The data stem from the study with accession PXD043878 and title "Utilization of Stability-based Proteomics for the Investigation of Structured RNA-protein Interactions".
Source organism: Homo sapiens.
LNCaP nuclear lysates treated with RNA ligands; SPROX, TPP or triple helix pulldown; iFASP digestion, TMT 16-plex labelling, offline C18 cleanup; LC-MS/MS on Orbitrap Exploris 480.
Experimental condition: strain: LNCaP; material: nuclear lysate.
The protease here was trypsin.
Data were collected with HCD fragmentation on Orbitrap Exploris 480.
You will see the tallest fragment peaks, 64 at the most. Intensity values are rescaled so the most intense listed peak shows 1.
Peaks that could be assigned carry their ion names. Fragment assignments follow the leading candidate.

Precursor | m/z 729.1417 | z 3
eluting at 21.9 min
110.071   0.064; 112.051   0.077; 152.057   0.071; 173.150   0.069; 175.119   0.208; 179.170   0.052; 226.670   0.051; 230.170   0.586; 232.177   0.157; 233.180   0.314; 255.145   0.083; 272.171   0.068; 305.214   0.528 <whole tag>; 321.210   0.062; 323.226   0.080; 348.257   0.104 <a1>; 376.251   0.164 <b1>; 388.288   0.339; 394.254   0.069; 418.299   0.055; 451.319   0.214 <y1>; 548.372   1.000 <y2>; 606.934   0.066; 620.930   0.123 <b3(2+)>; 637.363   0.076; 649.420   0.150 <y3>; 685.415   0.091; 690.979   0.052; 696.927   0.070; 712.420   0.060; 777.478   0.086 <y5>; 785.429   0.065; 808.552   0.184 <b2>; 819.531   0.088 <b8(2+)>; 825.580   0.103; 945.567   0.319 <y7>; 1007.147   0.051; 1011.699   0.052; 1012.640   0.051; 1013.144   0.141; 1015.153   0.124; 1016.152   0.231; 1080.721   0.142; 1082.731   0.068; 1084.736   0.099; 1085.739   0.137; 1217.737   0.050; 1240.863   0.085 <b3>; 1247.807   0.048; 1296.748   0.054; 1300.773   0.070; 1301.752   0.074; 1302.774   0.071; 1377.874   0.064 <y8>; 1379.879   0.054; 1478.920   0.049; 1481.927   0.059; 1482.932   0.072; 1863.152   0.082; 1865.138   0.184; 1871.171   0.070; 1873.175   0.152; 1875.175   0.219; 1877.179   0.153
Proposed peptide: [TMTpro]-AK[TMTpro]K[TMTpro]PAGATPK[TMTpro]
P(correct): 0.99
Mass error: -3.1 ppm; Bond coverage: 7 of 9; Source protein: Histone H1.5 (H1-5, P16401); Residues: 131-140